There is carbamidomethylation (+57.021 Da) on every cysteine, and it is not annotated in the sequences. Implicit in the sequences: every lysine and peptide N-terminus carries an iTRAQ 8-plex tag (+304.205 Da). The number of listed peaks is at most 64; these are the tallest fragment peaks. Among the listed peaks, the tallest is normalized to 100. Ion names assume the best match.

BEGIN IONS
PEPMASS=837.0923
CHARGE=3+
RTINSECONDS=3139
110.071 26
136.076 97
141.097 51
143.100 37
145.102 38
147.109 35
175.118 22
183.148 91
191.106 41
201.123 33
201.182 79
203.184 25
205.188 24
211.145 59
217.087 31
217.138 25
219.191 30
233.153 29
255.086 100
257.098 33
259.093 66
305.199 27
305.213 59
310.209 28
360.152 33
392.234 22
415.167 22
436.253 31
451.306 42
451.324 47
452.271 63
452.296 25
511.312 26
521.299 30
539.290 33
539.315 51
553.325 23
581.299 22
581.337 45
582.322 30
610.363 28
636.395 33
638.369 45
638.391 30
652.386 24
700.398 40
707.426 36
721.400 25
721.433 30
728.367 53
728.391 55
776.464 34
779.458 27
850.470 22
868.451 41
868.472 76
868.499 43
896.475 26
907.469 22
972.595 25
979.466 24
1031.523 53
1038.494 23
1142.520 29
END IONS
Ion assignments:
305.213,whole tag
451.324,y1
436.253,b1
721.433,b4
850.470,b5
Assignment: MTAIEEMAGMDVLCSDK
Probability correct: 90%
Competing matches: none close
Modifications: only the fixed ones
Chemical formula: C90[13C]14H177N25[15N]2O35S4
Calculated mass: 2508.2194 Da
Precursor error: +14.2 ppm
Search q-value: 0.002
Measured neutral mass: 2508.255 Da

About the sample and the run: Sample organism: Arachis hypogaea. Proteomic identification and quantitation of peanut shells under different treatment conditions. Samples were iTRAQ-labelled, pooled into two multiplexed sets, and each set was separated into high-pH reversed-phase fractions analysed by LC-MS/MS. The sample: run type: fraction series; material: shell; extract: high-pH reversed-phase peptide fraction; itraq channels: mixed treatment conditions. Digested with trypsin. Measured on TripleTOF 5600.